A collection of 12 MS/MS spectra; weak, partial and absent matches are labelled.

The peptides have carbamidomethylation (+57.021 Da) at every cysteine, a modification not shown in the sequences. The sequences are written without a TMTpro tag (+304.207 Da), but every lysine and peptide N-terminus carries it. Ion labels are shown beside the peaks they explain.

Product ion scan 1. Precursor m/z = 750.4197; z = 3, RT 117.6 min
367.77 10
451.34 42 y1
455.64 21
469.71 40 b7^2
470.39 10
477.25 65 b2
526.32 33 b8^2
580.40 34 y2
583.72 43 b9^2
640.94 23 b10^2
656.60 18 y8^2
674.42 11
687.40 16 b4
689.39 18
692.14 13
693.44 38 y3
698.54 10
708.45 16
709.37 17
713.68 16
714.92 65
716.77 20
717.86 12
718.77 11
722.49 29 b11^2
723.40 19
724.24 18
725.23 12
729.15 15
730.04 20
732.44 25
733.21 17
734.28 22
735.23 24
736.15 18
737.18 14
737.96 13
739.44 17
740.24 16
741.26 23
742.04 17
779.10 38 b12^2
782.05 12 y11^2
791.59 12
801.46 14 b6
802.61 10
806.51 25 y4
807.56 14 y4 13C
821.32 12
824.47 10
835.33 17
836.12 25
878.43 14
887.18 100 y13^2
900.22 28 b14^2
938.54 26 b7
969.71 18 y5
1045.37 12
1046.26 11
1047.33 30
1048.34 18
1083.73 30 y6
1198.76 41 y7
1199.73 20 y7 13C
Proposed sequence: GDPIGGHIN[Deamidated]NYLLEK
Estimated confidence: 90%
Other contenders: GDPIGGHINN[Deamidated]YLLEK - 10%
Positional isomers that this scan does not fully resolve.
Error: +1.1 ppm; Explained intensity: 51%

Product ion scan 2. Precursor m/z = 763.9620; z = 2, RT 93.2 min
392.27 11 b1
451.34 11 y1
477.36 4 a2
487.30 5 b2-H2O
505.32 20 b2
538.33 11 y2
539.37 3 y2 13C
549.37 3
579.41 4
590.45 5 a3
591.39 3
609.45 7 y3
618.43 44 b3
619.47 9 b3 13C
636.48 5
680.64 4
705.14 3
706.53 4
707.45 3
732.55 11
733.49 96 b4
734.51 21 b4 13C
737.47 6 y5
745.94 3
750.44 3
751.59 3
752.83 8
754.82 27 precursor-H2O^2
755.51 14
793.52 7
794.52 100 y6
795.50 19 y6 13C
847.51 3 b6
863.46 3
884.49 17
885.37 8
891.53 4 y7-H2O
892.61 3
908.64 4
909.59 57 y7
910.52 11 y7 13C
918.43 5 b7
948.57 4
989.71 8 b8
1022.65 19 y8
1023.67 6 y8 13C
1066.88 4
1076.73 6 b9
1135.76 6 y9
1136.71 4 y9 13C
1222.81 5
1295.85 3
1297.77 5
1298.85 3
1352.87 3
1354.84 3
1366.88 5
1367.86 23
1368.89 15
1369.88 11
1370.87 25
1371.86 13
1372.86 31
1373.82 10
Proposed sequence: SIIN[Deamidated]GGAASK
Estimated confidence: 98%
Error: +8.7 ppm; Explained intensity: 66%

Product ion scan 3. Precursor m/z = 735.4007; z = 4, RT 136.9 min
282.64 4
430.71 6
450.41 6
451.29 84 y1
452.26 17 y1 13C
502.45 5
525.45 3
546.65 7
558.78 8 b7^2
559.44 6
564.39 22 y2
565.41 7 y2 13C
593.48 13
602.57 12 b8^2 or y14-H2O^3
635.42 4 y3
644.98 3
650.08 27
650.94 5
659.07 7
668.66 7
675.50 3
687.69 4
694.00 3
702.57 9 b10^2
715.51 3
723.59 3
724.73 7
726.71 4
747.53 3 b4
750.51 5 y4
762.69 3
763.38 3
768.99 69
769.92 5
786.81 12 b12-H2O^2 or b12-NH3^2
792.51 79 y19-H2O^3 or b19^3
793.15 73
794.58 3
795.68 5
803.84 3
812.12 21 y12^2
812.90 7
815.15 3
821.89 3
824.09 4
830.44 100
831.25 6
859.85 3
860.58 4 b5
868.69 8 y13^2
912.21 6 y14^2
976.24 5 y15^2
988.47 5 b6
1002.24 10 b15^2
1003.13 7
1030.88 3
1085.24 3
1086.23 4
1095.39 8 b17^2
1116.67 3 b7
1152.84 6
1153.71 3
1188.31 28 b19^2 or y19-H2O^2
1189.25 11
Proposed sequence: QISNLQQSISDAEQRGEN[Deamidated]ALK
Estimated confidence: 85%
Other contenders: QISNLQQSISDAEQ[Deamidated]RGENALK - 10%
Positional isomers that this scan does not fully resolve.
Error: +2.9 ppm; Explained intensity: 44%

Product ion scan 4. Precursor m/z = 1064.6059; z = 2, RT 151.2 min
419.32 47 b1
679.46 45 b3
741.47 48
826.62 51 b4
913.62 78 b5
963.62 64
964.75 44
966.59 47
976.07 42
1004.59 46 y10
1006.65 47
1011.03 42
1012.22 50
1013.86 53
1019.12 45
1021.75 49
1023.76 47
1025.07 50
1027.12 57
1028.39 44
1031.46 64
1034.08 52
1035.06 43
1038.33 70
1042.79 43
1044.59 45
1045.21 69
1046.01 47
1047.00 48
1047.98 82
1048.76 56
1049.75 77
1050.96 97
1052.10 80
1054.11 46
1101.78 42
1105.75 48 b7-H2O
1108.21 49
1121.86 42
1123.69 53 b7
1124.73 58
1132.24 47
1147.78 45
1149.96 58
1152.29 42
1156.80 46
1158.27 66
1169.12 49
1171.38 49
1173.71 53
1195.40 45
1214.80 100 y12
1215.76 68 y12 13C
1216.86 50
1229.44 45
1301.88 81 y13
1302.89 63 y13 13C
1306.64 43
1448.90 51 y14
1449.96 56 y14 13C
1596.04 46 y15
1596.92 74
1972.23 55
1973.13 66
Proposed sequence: NIFFSPLSLSAALGMVR as its M+1 isotope
Estimated confidence: 85%
Explained intensity: 24%

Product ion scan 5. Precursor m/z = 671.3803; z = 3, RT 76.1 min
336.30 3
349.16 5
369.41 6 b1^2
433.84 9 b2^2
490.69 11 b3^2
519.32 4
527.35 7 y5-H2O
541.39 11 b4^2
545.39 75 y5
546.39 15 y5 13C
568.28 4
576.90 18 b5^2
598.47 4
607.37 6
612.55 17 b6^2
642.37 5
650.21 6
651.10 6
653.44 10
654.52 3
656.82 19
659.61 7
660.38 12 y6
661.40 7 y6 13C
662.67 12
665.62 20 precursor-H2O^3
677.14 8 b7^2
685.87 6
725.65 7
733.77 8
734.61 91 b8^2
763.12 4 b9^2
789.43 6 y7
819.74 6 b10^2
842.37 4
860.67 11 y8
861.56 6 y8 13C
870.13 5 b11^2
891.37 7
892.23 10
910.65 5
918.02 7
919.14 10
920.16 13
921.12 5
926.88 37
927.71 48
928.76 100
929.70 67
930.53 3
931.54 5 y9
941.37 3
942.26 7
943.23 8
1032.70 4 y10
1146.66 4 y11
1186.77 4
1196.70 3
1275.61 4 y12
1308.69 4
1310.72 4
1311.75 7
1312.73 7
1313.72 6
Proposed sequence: KENTAAEN[Deamidated]GLTVR
Estimated confidence: 99%
Error: -0.2 ppm; Explained intensity: 43%

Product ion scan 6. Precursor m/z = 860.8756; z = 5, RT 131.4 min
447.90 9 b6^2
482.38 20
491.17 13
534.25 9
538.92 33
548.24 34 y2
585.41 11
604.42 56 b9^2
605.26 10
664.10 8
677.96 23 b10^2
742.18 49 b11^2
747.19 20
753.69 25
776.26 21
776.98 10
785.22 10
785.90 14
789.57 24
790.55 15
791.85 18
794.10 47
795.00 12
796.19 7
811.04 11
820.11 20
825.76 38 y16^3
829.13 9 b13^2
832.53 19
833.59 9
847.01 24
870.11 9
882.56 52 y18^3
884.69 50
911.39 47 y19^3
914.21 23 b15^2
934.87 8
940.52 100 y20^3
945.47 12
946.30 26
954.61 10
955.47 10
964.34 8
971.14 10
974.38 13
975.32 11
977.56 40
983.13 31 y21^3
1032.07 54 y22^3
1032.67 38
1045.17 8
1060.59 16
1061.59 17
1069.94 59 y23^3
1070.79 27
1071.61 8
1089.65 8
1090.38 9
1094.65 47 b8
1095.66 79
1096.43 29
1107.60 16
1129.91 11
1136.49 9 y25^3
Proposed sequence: GPHLANSILFQSSGLTN[Deamidated]GIIEEKDIHEELPK
Estimated confidence: 45%
Other contenders: GPHLANSILFQSSGLTNGIIEEKDIHEELPK as its M+1 isotope - 10%; GPHLANSILFQ[Deamidated]SSGLTNGIIEEKDIHEELPK - 5%

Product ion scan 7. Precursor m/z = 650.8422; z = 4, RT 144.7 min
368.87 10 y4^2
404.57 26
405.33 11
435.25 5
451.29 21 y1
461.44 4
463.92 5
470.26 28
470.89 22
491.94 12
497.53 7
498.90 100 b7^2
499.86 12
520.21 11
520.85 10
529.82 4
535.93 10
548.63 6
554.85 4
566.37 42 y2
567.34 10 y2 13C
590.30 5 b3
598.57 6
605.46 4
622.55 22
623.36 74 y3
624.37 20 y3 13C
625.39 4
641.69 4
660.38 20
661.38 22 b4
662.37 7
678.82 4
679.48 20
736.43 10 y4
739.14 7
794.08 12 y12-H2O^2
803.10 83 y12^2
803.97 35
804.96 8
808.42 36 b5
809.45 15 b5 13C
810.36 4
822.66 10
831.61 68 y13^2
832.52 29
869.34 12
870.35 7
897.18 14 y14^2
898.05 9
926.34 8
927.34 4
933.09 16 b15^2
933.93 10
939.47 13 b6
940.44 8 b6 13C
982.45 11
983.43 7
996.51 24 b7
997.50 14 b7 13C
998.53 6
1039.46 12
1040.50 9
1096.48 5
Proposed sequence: N[Deamidated]GIAFMGPPSQAMWALGDK
Estimated confidence: 95%
Error: -1.0 ppm; Explained intensity: 57%

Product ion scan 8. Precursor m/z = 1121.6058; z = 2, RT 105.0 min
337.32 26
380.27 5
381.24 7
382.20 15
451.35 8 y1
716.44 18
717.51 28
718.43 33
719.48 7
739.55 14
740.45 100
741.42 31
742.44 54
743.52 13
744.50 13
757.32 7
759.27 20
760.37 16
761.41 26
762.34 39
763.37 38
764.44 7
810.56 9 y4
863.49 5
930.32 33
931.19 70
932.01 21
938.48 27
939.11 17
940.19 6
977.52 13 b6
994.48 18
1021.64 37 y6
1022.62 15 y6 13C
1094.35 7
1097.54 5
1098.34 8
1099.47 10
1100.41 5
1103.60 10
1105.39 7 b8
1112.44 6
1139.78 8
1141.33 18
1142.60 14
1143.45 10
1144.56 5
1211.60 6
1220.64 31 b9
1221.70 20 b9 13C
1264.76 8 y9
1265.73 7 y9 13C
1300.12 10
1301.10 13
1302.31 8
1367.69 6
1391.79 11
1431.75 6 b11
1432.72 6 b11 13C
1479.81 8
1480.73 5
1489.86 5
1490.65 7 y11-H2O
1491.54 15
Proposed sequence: DLVTEDGADPNPYVK as its M+1 isotope
Estimated confidence: 60%

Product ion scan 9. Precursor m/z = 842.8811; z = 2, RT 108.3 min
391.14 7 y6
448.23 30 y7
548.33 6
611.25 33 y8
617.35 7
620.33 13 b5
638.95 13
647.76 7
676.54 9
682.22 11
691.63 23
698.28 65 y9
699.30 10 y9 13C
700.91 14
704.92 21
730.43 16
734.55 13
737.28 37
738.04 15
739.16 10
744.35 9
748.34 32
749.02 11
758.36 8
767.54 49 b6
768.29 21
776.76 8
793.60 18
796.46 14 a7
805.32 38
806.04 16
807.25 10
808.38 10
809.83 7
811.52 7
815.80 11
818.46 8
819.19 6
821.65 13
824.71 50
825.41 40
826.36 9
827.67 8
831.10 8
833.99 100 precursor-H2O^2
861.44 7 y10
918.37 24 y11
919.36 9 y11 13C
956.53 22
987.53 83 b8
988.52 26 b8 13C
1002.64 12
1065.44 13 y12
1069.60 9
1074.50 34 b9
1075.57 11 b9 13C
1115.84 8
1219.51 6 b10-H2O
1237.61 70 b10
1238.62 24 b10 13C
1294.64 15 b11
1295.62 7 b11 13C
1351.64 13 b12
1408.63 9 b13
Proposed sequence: GGGGSFGYSYGGGSGGG
Estimated confidence: 99%
Error: +1.6 ppm; Explained intensity: 53%

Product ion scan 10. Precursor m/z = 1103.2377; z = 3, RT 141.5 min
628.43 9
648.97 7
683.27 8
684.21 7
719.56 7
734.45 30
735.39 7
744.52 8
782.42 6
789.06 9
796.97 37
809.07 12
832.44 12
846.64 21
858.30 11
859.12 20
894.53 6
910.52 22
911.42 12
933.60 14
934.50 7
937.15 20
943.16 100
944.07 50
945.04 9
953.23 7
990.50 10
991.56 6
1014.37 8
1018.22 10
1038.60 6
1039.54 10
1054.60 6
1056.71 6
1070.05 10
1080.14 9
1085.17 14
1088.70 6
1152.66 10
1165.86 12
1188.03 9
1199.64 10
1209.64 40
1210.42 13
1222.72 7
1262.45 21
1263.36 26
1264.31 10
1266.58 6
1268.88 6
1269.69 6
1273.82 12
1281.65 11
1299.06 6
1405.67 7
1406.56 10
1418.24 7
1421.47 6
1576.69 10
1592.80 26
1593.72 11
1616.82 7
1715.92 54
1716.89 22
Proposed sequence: unidentified

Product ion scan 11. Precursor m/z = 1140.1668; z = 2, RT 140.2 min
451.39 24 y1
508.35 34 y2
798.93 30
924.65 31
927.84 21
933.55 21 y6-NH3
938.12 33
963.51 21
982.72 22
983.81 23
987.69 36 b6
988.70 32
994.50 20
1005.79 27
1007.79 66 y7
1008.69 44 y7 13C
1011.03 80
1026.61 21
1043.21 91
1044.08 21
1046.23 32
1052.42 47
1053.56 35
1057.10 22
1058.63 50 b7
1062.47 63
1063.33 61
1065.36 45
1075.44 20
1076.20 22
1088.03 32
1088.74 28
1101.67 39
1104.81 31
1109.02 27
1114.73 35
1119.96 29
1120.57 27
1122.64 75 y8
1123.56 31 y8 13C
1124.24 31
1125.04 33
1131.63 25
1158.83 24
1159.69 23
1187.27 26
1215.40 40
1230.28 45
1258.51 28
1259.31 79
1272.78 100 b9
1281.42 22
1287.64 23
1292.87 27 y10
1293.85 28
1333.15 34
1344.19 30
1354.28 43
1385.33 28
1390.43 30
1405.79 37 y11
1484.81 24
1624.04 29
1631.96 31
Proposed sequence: VNDQLIAVN[Deamidated]GESLLGK
Estimated confidence: 98%
Error: +7.1 ppm; Explained intensity: 24%

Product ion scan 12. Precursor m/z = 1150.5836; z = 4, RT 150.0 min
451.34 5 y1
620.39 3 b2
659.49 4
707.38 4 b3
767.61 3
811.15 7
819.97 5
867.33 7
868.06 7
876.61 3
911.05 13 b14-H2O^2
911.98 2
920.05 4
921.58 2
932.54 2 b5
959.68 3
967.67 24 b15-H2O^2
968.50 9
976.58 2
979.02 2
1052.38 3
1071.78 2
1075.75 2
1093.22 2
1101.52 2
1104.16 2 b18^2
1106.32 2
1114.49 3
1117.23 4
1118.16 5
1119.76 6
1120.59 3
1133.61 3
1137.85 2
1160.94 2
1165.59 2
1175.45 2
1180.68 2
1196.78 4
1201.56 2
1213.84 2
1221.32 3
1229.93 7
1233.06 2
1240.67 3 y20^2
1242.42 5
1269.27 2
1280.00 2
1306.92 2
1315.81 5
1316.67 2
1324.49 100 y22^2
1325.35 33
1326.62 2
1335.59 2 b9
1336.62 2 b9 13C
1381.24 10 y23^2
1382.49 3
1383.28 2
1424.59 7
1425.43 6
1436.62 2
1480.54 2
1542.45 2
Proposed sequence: EWSPQNASMSESLSIPASLNDAALAQMN[Deamidated]SEVQLLTEK
Estimated confidence: 25%
Other contenders: EWSPQNASMSESLSIPASLN[Deamidated]DAALAQMNSEVQLLTEK - 25%; EWSPQNASMSESLSIPASLNDAALAQ[Deamidated]MNSEVQLLTEK - 10%; EWSPQNASMSESLSIPASLNDAALAQMNSEVQ[Deamidated]LLTEK - 10%
Positional isomers that this scan does not fully resolve.

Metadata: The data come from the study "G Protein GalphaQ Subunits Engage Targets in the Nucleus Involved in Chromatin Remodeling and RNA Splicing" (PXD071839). Derived from Homo sapiens. Proximity labeling screen to identify signaling partners of the G protein alpha subunit Galphaq in HEK293A cells using TurboID fused to wild-type or constitutively active (Q209L) Galphaq, with a plasma membrane-targeted TurboID-CaaX as a non-specific control, each in triplicate. Biotinylated proteins were captured by streptavidin and quantified by TMT10plex multiplexed LC-MS/MS. Sample details: strain: HEK293A; material: cells; extract: streptavidin pulldown of biotinylated proteins; multiplexed conditions: Galphaq(Q209L)-TurboID, Galphaq(wild type)-TurboID, TurboID-CaaX control. Protein cleavage by trypsin. Which instrument and fragmentation? Orbitrap Fusion and CID. Low-resolution MS/MS; allow 0.5 m/z on fragment masses.